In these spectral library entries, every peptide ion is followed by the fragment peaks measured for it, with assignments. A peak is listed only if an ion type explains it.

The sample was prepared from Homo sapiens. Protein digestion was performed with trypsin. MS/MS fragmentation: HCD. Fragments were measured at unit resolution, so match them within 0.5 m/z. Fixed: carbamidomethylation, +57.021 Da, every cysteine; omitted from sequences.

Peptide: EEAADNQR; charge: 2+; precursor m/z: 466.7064
674.39 <100> y6
657.34 <11> y6-NH3
603.32 <86> y5
533.10 <10> y4 M+1
532.26 <62> y4
515.21 <22> y4-NH3
417.19 <53> y3
400.23 <11> y3-NH3
383.10 <12> b4-H2O
312.09 <34> b3-H2O
303.17 <15> y2
259.07 <20> b2
241.03 <35> b2-H2O
231.05 <35> a2
Certainty: 0.99

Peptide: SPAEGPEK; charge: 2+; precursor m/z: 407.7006
727.34 <9> y7
630.37 <100> y6
559.27 <40> y5
541.21 <9> y5-H2O
430.23 <50> y4
385.09 <7> b4
373.21 <25> y3
364.29 <38> y7^2+
276.20 <18> y2
256.10 <14> b3
238.20 <9> b3-H2O
Certainty: 0.99

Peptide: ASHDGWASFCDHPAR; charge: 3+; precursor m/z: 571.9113
1060.54 <22> y9
902.45 <13> y7
812.37 <10> b8
756.35 <12> y6 M+1
755.41 <36> y6
725.39 <29> b7
654.32 <18> b6
636.31 <14> b6-H2O
595.40 <28> y5
560.35 <100> b10^2+
480.25 <65> y4 or b9^2+
411.14 <13> b4
343.28 <99> y3
278.16 <22> b3-H2O
246.17 <80> y2
Certainty: 0.99

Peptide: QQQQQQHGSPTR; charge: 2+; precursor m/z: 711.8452
1167.60 <14> y10 M+1
1166.65 <29> y10
1039.54 <8> y9 M+1
1038.49 <33> y9
910.56 <62> y8
889.41 <8> b7-NH3
783.46 <8> y7 M+1
782.45 <30> y7
702.80 <50> parent-H2O^2+
655.23 <9> y6 M+1
654.39 <43> y6
624.44 <9> b5-NH3
517.26 <100> y5
496.38 <22> b4-NH3
485.18 <10> a4
460.44 <12> y4
373.34 <42> y3
369.10 <11> b3-NH3 M+1
368.12 <38> b3-NH3
367.29 <26> b3-H2O
257.06 <28> b2
240.12 <36> b2-NH3
239.15 <19> b2-H2O
Certainty: 0.99

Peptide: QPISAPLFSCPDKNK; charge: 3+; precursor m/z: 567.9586
1109.62 <9> y9 M+1
1108.62 <15> y9
996.51 <24> y8 M+1
995.50 <77> y8
849.47 <22> y7 M+1
848.47 <75> y7
836.54 <23> b8-H2O
761.42 <30> y6
689.44 <99> b7-H2O
603.44 <100> y10^2+
602.33 <12> y5 M+1
601.40 <95> y5
584.36 <18> y5-NH3
498.38 <22> y8^2+
480.31 <16> b5-H2O M+1
479.30 <73> b5-H2O
462.36 <18> b9-H2O^2+
389.30 <29> y3
261.17 <28> y2
209.16 <51> b2-NH3
208.16 <17> b2-H2O
Certainty: 0.99